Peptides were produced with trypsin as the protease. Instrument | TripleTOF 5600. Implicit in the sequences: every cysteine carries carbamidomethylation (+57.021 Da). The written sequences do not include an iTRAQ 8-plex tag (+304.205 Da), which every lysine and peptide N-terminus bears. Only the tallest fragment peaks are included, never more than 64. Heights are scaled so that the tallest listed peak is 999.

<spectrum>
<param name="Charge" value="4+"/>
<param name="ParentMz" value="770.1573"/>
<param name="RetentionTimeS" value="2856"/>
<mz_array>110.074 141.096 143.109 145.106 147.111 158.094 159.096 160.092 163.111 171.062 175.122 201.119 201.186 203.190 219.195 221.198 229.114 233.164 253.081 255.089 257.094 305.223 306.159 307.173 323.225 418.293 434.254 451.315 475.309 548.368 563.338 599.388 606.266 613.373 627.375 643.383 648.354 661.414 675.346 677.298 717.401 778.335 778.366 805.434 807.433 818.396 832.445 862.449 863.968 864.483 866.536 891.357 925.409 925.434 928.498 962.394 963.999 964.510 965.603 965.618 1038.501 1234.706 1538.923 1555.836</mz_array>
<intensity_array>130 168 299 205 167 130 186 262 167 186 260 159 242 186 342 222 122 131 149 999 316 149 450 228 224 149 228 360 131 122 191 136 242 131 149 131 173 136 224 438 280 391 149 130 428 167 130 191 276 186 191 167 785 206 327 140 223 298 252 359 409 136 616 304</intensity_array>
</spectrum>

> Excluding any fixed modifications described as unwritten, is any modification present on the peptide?
None to report.

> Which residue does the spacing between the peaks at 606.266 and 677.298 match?
It works out to 71.032, which fits alanine (A) (residue mass 71.037).

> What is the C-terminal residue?
R = arginine.

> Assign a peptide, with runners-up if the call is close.
EKVPYTDDGLEAIIFTAQGDMR [90%]

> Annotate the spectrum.
158.09 → y(1)-NH3
175.12 → y(1)
306.16 → y(2)
434.25 → b(1)
606.27 → y(5)
613.37 → b(5)++
677.30 → y(6)
807.43 → b(9)++
863.97 → b(10)++
925.41 → y(8)
928.50 → b(11)++
964.00 → b(12)++
965.62 → b(3)
1038.50 → y(9)

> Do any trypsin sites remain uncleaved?
Missed cleavages: 1; C-terminal to K2.